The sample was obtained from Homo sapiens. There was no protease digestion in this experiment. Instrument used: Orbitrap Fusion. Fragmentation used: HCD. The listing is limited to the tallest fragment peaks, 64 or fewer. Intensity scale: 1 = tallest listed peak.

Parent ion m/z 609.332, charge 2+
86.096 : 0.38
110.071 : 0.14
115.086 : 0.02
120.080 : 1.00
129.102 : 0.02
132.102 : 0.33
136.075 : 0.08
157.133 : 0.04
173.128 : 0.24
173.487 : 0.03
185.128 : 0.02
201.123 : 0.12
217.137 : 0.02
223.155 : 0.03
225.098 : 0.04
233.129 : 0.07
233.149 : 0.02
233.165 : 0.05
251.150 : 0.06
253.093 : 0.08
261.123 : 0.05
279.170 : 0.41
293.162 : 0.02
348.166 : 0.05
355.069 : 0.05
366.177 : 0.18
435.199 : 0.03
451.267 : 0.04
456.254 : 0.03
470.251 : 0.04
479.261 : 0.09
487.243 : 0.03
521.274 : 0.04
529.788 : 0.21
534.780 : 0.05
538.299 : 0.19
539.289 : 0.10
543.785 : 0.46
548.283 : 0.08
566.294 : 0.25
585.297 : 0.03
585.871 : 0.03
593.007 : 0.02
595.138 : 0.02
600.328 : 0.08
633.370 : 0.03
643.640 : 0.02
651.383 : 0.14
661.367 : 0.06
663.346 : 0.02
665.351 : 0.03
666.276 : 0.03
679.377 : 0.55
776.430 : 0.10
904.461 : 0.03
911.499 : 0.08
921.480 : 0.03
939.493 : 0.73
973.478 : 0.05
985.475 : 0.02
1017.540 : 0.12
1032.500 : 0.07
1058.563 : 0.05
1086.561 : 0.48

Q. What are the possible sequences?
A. SLLDHLPYFI
Conf.: 85%
Close rivals: SLLHDLPYFI (5%); HDTIVLPYFI (5%)

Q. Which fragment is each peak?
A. 120.080 is imm. F, 939.493 is b8, 679.377 is b6, 1086.561 is b9, 543.785 is b9²⁺, 279.170 is y2, 86.096 is imm. L/I, 132.102 is y1, 566.294 is b5, 173.128 is a2, 538.299 is a5, 366.177 is internal LDH, 110.071 is imm. H, 651.383 is a6, 201.123 is b2, 1017.540 is y8, 776.430 is b7, 539.289 is y4, 479.261 is internal LLDH, 548.283 is b5-H2O, 253.093 is internal DH, 136.075 is imm. Y, 911.499 is a8, 600.328 is precursor-H2O²⁺, 233.129 is internal PY-CO, 661.367 is b6-H2O, 251.150 is internal HL, 261.123 is internal PY, 534.780 is b9-H2O²⁺, 1058.563 is a9, 521.274 is y4-H2O, 225.098 is internal DH-CO, 470.251 is b8²⁺, 921.480 is b8-H2O, 223.155 is internal HL-CO, 904.461 is y7

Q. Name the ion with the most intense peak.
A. The ion imm. F gives the peak at m/z 120.080; it corresponds to the immonium ion of phenylalanine.

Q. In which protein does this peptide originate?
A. Very-long-chain (3R)-3-hydroxyacyl-CoA dehydratase 1 (HACD1, B0YJ81), residues 189 to 198.

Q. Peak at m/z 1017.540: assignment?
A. The ion observed at m/z 1017.540 is y8. It represents the last 8 residues (LDHLPYFI), charge 1+.